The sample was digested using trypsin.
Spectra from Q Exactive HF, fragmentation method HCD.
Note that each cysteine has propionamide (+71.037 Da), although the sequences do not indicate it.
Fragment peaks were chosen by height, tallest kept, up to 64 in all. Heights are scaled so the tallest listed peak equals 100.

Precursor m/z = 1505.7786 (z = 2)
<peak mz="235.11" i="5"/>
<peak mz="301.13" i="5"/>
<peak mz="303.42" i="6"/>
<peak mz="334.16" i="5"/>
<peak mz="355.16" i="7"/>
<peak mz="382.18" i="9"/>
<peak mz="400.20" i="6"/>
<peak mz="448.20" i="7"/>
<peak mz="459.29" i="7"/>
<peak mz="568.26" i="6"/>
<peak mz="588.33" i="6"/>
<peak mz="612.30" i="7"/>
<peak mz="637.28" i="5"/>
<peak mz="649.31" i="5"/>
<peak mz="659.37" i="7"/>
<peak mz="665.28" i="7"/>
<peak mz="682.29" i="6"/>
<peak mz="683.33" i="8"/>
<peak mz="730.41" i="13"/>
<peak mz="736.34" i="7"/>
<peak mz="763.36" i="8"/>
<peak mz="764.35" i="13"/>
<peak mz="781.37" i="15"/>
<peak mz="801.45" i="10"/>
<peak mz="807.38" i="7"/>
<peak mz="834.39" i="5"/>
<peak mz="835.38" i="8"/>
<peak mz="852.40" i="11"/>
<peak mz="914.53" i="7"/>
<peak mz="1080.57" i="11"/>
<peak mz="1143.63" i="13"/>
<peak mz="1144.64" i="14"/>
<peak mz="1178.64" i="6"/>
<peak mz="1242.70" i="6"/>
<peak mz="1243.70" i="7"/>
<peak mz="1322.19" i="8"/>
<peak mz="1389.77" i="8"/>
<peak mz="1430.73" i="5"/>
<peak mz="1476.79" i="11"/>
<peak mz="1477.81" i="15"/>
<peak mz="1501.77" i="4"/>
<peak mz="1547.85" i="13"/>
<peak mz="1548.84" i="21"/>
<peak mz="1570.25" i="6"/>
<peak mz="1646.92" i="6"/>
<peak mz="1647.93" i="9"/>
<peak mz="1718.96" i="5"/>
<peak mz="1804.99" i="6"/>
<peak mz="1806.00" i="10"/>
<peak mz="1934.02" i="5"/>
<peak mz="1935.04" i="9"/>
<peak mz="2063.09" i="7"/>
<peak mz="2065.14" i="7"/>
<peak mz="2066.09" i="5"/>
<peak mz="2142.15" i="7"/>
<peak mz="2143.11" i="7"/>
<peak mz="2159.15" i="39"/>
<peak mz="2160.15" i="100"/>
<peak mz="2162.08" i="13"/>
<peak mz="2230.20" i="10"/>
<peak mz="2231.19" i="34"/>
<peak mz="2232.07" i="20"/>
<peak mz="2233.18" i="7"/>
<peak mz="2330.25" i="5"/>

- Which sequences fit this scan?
  SFFWNVAPGAESAVASFVTQLAAAEALQK, probability 99%

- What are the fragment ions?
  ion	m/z
b2	235.11
internal-PGAE	355.16
b3	382.18
internal-WNV	400.20
internal-FWN	448.20
y4	459.29
b4	568.26
y5	588.33
y6	659.37
b5-NH3	665.28
b5	682.29
y7	730.41
b6-H2O	763.36
b6-NH3	764.35
b6	781.37
y8	801.45
b7-H2O	834.39
b7-NH3	835.38
b7	852.40
y9	914.53
y11	1143.63
y11 M+1	1144.64
y12	1242.70
y12 M+1	1243.70
y13	1389.77
y14	1476.79
y14 M+1	1477.81
y15	1547.85
y15 M+1	1548.84
y16	1646.92
y16 M+1	1647.93
y18	1804.99
y18 M+1	1806.00
y19	1934.02
y19 M+1	1935.04
y22-NH3	2142.15
y22	2159.15
y23	2230.20

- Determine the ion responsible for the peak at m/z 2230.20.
  m/z 2230.20: y23, the last 23 residues (APGAESAVASFVTQLAAAEALQK), charge 1+.

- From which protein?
  Nicastrin (NCSTN, Q92542), residues 286 to 314.

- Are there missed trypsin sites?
  Zero.